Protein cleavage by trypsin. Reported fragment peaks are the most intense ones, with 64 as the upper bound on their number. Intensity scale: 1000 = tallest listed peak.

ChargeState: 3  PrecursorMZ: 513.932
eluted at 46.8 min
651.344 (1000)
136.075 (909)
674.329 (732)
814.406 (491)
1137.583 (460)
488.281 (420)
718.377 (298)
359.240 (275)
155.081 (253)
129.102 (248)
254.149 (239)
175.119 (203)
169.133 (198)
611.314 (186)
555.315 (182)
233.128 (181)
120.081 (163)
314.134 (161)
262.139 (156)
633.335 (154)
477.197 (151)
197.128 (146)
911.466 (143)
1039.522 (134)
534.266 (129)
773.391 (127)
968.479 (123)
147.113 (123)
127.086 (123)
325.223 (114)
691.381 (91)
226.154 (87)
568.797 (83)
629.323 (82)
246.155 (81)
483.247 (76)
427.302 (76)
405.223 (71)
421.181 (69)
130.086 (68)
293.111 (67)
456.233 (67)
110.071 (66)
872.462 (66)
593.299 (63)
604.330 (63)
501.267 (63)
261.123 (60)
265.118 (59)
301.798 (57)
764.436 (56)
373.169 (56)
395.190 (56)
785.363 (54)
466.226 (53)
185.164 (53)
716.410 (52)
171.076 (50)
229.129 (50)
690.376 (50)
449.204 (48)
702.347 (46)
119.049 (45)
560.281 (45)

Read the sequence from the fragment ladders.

Precursor m/z 513.932, charge 3+, neutral mass 1538.774 Da.

The y series goes from the C-terminus, and its starting value is water plus a proton (19.018):
y1 175.119: +156.101 = R
y2 246.155: +71.036 = A
y3 359.240: +113.085 = L/I
y4 488.281: +129.041 = E
y5 651.344: +163.063 = Y
y6 814.406: +163.062 = Y
y7 911.466: +97.060 = P
y8 968.479: +57.013 = G
y9 1039.522: +71.043 = A
Final y -> MH+: 500.26 = a stretch that the mass alone does not identify

We read the b series from the N-terminus, starting from a proton (1.007):
b(n) 501.267: +500.260 = a stretch that the mass alone does not identify
b(n) 629.323: +128.056 = a gap consistent with Q, or A + G

Sequence with mass gaps: [500.260 Da]AGPYYELAR. L is written for L/I.

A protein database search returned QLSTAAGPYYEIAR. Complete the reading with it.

500.260: QLSTA, 500.259 by calculation
Peptide mass: 1538.773 Da (calculated).

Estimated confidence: 99%
Fragment ions: 175.12 -> y1; 246.16 -> y2; 359.24 -> y3; 488.28 -> y4; 651.34 -> y5; 814.41 -> y6; 911.47 -> y7; 456.23 -> y7^2+; 968.48 -> y8; 1039.52 -> y9; 501.27 -> b5; 629.32 -> b7; 229.13 -> y2-NH3; 633.34 -> y5-H2O; 611.31 -> b7-H2O; 127.09 -> int(GP-CO); 155.08 -> int(GP); 233.13 -> int(PY-CO); 261.12 -> int(PY); 265.12 -> int(YE-CO); 293.11 -> int(YE); 136.08 -> imm Y